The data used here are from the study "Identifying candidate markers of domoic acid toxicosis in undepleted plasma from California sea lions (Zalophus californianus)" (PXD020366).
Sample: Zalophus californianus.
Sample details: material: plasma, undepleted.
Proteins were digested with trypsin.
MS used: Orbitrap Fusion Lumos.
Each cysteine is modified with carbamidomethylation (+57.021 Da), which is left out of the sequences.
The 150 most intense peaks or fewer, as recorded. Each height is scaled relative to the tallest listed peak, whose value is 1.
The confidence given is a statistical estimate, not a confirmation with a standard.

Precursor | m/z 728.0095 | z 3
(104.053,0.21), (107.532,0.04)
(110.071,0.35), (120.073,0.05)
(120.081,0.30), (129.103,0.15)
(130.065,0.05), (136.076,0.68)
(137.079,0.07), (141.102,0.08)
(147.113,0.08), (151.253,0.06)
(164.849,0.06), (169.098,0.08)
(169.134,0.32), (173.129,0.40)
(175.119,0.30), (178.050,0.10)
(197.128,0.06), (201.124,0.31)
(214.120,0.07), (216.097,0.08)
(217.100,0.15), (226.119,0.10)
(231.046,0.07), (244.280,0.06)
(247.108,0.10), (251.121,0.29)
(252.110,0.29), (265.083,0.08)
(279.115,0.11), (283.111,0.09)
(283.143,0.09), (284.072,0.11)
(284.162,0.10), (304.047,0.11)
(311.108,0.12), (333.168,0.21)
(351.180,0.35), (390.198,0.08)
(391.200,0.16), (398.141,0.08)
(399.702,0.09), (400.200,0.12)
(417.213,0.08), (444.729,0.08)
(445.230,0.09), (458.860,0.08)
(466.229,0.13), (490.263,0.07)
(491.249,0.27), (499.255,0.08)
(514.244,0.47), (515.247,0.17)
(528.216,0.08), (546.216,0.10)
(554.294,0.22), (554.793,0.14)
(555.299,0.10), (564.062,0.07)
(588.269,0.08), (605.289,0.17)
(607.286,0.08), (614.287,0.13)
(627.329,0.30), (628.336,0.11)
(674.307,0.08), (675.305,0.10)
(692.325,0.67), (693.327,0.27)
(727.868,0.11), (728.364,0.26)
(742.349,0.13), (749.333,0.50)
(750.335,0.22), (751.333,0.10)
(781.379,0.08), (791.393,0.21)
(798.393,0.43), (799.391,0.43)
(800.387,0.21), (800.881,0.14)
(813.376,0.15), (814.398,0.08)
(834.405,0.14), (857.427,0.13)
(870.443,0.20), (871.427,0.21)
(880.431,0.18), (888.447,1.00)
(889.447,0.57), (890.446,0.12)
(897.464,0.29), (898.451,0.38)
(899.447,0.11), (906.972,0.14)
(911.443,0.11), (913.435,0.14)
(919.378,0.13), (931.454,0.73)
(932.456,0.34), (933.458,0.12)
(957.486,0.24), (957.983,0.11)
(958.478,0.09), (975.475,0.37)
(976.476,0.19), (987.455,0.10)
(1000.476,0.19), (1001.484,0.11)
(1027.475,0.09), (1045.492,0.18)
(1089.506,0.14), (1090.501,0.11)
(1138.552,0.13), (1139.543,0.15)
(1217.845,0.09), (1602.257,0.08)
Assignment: HNVYINGVM(ox)YSPVSNTNEK (very high)
Chemical formula: C94H144N26O32S | Theoretical neutral mass: 2181.0161 Da | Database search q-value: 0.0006 | From protein: Alpha-2-macroglobulin (LOC113922167, A0A6J2D0A8) | Organism: Zalophus californianus | Observed mass: 2181.007 Da | Order taken from the database: H1-N2, N6-G7, N17-E18
Annotated peaks:
immonium M 104.053
immonium H 110.071
y1-H2O 129.103
immonium Y 136.076
immonium Y+i 137.079
y1 147.113
int PV-CO 169.134
int PV 197.128
int NV 214.120
b2 252.110
int M(ox)Y-CO 283.111
int SPV 284.162
int M(ox)Y 311.108
b3-H2O 333.168
b3 351.180
y3 390.198
int YIN 391.200
int M(ox)YS 398.141
b7²⁺ 399.702
y8²⁺ 444.729
y4 491.249
int PVSNT 499.255
b4 514.244
b4+i 515.247
y5-NH3 588.269
y5 605.289
b5 627.329
b5+i 628.336
y6-H2O 674.307
y6-NH3 675.305
y6 692.325
y6+i 693.327
y7 791.393
b7 798.393
b7+i 799.391
b7+2i 800.387
y8-H2O 870.443
y8-NH3 871.427
b8-NH3 880.431
y8 888.447
y8+i 889.447
y8+2i 890.446
b8 897.464
y9 975.475
y9+i 976.476
b9-NH3 1027.475
y10 1138.552